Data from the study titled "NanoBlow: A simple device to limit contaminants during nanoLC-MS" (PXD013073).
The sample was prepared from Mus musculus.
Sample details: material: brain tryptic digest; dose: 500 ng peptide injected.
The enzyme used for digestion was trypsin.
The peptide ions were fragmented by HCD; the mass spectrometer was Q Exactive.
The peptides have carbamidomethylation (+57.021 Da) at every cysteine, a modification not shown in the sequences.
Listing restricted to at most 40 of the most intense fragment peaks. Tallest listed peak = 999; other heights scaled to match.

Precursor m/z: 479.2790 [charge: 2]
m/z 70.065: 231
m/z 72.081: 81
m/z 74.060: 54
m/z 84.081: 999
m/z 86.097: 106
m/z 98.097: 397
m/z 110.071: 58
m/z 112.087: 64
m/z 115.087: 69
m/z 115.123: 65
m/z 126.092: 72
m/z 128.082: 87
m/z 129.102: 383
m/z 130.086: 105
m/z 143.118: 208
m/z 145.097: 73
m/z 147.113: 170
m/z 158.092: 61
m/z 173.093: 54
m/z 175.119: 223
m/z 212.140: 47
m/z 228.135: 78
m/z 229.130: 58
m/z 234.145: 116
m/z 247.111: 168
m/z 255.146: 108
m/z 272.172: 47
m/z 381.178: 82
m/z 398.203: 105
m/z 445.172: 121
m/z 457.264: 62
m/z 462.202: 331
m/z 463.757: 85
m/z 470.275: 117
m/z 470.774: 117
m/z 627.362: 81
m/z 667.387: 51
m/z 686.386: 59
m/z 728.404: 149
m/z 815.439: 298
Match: TKLTQNPR
Reliability: fairly confident
Calculated monoisotopic mass: 956.5403 Da
Intensity explained: 41%
Bond coverage: 3 of 7
Order not shown by the fragments: T1-K2, L3-N6
Ion assignments:
  84.08 imm(K-NH3)
  70.07 imm(P)
  175.12 y1
  728.40 y6
  470.77 p-H2O²⁺ iso1
  470.28 p-H2O²⁺
  255.15 y2-NH3
  86.10 imm(L/I)
  112.09 imm(R-NH3)
  158.09 y1-NH3
  686.39 b6
  74.06 a1
  272.17 y2
  212.14 b2-H2O